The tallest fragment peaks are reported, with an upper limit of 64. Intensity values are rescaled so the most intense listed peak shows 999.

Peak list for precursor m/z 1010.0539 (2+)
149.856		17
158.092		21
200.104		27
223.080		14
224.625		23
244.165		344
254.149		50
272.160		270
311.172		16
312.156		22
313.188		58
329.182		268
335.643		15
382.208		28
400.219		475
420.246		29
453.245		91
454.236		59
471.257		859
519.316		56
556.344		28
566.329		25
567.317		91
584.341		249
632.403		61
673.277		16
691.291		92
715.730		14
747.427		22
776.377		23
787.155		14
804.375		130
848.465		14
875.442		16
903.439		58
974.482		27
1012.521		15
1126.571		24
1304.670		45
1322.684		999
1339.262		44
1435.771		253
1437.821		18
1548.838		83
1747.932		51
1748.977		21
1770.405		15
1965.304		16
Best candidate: [+57.0215]-TLGAAIIPVDYTDIVATTK
Confidence: favoured
Measured neutral mass: 2018.093 Da
Assigned peaks: y12 at 1322.684; b5 at 471.257; b4 at 400.219; a2 at 244.165; b2 at 272.160; b3 at 329.182; y13 at 1435.771; b6 at 584.341; internal PVDYTD at 691.291; b5-H2O at 453.245; y14 at 1548.838; y6 at 632.403; internal LGAA at 313.188; y5 at 519.316; y17 at 1747.932; b2-H2O at 254.149; y12-H2O at 1304.670; y4 at 420.246; a6 at 556.344; b4-H2O at 382.208; internal GAA at 200.104; b6-H2O at 566.329; y10 at 1126.571; internal PVD at 312.156; y7 at 747.427; b3-H2O at 311.172; y8 at 848.465

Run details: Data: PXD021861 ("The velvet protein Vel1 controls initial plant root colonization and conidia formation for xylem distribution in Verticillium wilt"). Source organism: Verticillium dahliae JR2. Sample details: strain: JR2; material: mycelium; medium: potato dextrose medium; time: 72 h growth; extract: GFP-Trap affinity pull-down. Enzymatic digestion was performed using trypsin. Mass spectrometer used: Q Exactive HF. The software merged each recognised isotope cluster into one peak at charge 1.